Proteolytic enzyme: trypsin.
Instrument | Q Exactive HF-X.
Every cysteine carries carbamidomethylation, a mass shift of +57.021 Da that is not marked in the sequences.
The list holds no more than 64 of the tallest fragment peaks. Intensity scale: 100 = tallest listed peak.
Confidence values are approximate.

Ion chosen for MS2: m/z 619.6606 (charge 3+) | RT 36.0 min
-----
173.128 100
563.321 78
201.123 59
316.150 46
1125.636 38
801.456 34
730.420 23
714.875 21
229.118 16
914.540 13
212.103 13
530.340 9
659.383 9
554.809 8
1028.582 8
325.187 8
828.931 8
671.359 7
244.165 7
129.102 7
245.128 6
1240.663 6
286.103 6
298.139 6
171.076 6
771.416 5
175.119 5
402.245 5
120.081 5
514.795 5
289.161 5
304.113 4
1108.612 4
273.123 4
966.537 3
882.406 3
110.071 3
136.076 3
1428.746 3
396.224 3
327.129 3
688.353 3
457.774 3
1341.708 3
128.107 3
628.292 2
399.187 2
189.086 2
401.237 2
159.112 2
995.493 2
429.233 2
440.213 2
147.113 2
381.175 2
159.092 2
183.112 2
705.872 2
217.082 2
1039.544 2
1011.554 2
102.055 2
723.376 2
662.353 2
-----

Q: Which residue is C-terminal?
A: Arginine, written R.

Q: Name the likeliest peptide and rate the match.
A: SLDLSTDPNLAAEKINR, probability 99%

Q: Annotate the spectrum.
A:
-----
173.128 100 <a2>
563.321 78 <y10 2+>
201.123 59 <b2>
316.150 46 <b3>
1125.636 38 <y10>
801.456 34 <y7>
730.420 23 <y6>
714.875 21 <y13 2+>
229.118 16 <int(LD)>
914.540 13 <y8>
212.103 13 <int(PN)>
530.340 9 <y4>
659.383 9 <y5>
554.809 8 <y10-NH3 2+>
1028.582 8 <y9>
325.187 8 <int(PNL)>
828.931 8 <y15 2+>
671.359 7 <y12 2+>
244.165 7 <?>
129.102 7 <?>
245.128 6 <?>
1240.663 6 <y11>
286.103 6 <int(STD-H2O)>
298.139 6 <b3-H2O>
171.076 6 <int(ST-H2O)>
771.416 5 <y14 2+>
175.119 5 <y1>
402.245 5 <y3>
120.081 5 <?>
514.795 5 <y9 2+>
289.161 5 <y2>
304.113 4 <int(STD)>
1108.612 4 <y10-NH3>
273.123 4 <?>
966.537 3 <?>
882.406 3 <?>
110.071 3 <?>
136.076 3 <?>
1428.746 3 <y13>
396.224 3 <int(PNLA)>
327.129 3 <int(DPN)>
688.353 3 <?>
457.774 3 <y8 2+>
1341.708 3 <y12>
128.107 3 <?>
628.292 2 <?>
399.187 2 <?>
189.086 2 <int(ST)>
401.237 2 <a4>
159.112 2 <?>
995.493 2 <?>
429.233 2 <b4>
440.213 2 <int(DPNL)>
147.113 2 <?>
381.175 2 <?>
159.092 2 <?>
183.112 2 <b2-H2O>
705.872 2 <y13-H2O 2+>
217.082 2 <int(TD)>
1039.544 2 <?>
1011.554 2 <y9-NH3>
102.055 2 <imm. E>
723.376 2 <?>
662.353 2 <y12-H2O 2+>
-----

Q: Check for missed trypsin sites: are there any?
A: The number of missed sites is 1: after K14.

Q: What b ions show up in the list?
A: b2, b3 and b4.